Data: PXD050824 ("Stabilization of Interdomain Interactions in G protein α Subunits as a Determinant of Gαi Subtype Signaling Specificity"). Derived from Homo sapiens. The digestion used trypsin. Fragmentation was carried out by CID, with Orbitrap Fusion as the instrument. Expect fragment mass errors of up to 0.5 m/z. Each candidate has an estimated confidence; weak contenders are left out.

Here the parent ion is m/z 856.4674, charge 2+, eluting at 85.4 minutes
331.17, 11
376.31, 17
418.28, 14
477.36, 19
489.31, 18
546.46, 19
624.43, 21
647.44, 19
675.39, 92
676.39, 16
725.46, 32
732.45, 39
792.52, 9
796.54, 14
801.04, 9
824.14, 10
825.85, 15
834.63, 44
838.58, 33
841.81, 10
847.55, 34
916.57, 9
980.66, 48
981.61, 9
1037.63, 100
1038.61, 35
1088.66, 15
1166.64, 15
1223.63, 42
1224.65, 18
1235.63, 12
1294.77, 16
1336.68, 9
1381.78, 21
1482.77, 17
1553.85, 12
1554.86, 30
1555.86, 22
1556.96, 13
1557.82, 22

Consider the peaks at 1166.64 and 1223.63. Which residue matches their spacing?
The gap amounts to 56.99; the matching residue is glycine (G) at residue mass 57.02.

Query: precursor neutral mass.
The calculation (m/z − 1.00728) × 2 returns 1710.920 Da.

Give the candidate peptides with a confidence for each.
[TMT6plex]-TSAGEGPSATFTK[TMT6plex] 99%

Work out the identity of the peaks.
331.17: b1, 376.31: y1, 418.28: b2, 477.36: y2, 489.31: b3, 546.46: b4, 624.43: y3, 647.44: a5, 675.39: b5, 676.39: b5 13C, 725.46: y4, 732.45: b6, 796.54: y5, 847.55: precursor-H2O 2+, 916.57: b8, 980.66: y7, 981.61: y7 13C, 1037.63: y8, 1038.61: y8 13C, 1088.66: b10, 1166.64: y9, 1223.63: y10, 1224.65: y10 13C, 1235.63: b11, 1294.77: y11, 1336.68: b12, 1381.78: y12

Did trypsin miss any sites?
The peptide contains none.

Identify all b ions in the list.
b1, b2, b3, b4, b5, b6, b8, b10, b11 and b12.

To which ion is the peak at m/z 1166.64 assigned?
m/z: 1166.64 | Ion: y9 | Description: the last 9 residues (EGPSATFTK), charge 1+

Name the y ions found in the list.
y1, y2, y3, y4, y5, y7, y8, y9, y10, y11 and y12.